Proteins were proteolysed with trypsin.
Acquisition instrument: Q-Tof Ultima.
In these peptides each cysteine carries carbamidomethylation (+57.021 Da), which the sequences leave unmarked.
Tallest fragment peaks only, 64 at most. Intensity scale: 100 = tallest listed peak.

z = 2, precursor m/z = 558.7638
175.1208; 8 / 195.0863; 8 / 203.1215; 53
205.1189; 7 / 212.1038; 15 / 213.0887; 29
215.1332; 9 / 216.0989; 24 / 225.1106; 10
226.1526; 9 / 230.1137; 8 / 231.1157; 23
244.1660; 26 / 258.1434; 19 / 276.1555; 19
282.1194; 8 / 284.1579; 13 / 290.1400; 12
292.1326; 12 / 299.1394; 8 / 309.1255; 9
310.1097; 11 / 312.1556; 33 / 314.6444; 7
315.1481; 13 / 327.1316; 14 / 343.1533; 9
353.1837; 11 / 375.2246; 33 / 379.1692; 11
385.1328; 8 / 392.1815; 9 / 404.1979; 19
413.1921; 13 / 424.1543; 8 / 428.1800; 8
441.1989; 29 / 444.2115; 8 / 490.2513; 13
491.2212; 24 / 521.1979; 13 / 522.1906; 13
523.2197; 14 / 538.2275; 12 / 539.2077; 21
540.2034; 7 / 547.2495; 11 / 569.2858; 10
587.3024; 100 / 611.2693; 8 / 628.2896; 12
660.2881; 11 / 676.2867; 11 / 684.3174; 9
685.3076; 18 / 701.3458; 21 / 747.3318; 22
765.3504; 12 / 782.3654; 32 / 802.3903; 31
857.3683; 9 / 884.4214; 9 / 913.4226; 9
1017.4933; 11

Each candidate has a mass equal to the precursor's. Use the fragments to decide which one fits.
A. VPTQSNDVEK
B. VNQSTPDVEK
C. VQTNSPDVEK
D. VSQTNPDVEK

Option D, VSQTNPDVEK. Matched b and y ions: 4 for A, 5 for B, 5 for C and 7 for D.

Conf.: 99%
What each peak is: 587.3024 y5 | 375.2246 y3 | 312.1556 int PDV | 802.3903 y7 | 441.1989 int PDVE | 701.3458 y6 | 276.1555 y2 | 258.1434 y2-H2O | 327.1316 int NPD | 490.2513 y4 | 1017.4933 y9 | 569.2858 y5-H2O | 684.3174 y6-NH3 | 913.4226 y8-NH3 | 428.1800 int TNPD